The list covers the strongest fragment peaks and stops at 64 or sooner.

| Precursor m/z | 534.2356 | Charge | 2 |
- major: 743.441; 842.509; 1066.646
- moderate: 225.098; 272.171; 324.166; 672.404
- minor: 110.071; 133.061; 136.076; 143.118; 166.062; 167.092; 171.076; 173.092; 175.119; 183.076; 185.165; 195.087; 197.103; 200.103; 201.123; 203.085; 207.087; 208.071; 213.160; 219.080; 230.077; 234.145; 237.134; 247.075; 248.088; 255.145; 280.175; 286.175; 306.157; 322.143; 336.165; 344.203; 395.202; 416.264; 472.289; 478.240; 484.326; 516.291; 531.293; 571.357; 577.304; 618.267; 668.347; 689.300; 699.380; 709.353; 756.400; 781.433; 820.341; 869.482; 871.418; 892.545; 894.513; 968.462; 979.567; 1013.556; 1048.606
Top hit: DNEPPGPIDN, speculative
Precursor neutral mass: 1066.457 Da
Marked peaks: b7-H2O 689.300; b2 230.077; y7 709.353; y1 133.061; y2 248.088

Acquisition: Species sampled: Homo sapiens. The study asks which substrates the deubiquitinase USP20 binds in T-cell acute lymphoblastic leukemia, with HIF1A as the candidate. Sample details: material: cell lysate immunoprecipitate; genotype: USP20-Flag overexpression; treatment: anti-Flag (USP20-Flag) pull-down. The enzyme used for digestion was trypsin. Spectra were acquired on Orbitrap Exploris 480. Processing: isotope clusters collapsed and converted to charge 1; other peaks left as measured.